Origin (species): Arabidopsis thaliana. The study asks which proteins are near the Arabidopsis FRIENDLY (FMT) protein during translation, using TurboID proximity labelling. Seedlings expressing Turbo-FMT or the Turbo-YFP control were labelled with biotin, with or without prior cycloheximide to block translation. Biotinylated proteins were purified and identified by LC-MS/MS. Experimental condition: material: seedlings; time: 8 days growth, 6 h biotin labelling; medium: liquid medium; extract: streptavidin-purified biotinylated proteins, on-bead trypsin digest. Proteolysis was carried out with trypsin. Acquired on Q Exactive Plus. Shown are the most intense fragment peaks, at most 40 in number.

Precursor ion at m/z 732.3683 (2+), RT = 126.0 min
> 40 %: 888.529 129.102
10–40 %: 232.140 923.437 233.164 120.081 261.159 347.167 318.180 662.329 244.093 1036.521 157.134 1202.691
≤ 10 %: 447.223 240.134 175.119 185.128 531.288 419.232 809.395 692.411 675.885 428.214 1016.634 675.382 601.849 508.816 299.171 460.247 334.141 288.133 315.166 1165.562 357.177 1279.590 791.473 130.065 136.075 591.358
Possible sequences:
#1 ALNELNFMALN[Deamidated]GR	0.99
PTMs: deamidation on N11 | Formula: C63H102N18O20S | Intensity explained: 36% | Bond coverage: 11 of 12 | Residues whose order the peaks leave open: A1-L2
Fragment annotation: 175.119 y1 +R | 232.140 y2 +G | 347.167 y3 +N[Deamidated] | 460.247 y4 +L | 531.288 y5 +A | 662.329 y6 +M | 809.395 y7 +F | 923.437 y8 +N | 1036.521 y9 +L | 1165.562 y10 +E | 185.128 b2 +AL | 299.171 b3 +N | 428.214 b4 +E | 157.134 a2 | 357.177 internal LNE | 120.081 immonium F